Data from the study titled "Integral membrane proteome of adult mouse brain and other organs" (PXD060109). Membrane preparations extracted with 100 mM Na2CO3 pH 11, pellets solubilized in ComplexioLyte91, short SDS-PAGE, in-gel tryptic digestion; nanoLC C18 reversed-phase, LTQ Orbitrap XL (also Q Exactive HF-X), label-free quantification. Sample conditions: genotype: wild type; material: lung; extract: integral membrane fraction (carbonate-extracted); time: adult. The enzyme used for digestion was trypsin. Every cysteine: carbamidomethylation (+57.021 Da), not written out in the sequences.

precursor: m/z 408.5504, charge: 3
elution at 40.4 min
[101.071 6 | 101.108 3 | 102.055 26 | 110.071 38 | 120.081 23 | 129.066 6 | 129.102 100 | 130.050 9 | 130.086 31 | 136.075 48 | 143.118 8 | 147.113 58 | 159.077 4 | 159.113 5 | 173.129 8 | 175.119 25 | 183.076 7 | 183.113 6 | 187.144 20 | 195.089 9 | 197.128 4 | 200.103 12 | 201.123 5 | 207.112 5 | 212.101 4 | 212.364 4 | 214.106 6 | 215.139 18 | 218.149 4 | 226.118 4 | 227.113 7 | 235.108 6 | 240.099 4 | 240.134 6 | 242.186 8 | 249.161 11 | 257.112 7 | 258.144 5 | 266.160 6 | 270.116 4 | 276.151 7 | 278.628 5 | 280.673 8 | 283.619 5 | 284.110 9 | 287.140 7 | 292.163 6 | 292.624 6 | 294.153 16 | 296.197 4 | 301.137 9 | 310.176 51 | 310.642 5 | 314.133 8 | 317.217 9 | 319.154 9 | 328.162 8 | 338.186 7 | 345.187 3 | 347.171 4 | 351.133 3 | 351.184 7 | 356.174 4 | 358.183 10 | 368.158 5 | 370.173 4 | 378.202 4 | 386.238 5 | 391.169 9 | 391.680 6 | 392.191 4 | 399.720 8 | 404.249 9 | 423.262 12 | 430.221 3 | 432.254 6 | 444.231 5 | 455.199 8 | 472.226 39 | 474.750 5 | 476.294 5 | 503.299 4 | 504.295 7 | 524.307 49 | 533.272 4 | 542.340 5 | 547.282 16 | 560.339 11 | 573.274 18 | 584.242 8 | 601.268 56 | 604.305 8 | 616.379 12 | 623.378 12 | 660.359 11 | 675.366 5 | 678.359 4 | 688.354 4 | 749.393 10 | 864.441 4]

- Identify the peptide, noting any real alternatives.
  SRNNEVTLYK
ID confidence: confident, 99%

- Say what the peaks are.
  101.108 (imm(K)) | 102.055 (imm(E)) | 129.102 (y1-H2O) | 130.086 (y1-NH3) | 136.075 (imm(Y)) | 147.113 (y1) | 227.113 (b2-NH3) | 292.163 (y2-H2O) | 292.624 (b5-NH3^2+) | 301.137 (b5^2+) | 310.176 (y2) | 358.183 (b3) | 378.202 (int TLY) | 392.191 (b7-H2O^2+) | 423.262 (y3) | 444.231 (a4) | 455.199 (b4-NH3) | 472.226 (b4) | 524.307 (y4) | 573.274 (a5) | 584.242 (b5-NH3) | 601.268 (b5) | 623.378 (y5)

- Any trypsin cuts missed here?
  1, C-terminal to R2.

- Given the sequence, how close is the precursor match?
  That is an error of -1.0 ppm, since the calculated m/z is 408.5508.

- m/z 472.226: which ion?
  The ion b4 gives the peak at m/z 472.226; it corresponds to the first 4 residues (SRNN), charge 1+.

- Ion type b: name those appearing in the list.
  b3, b4 and b5.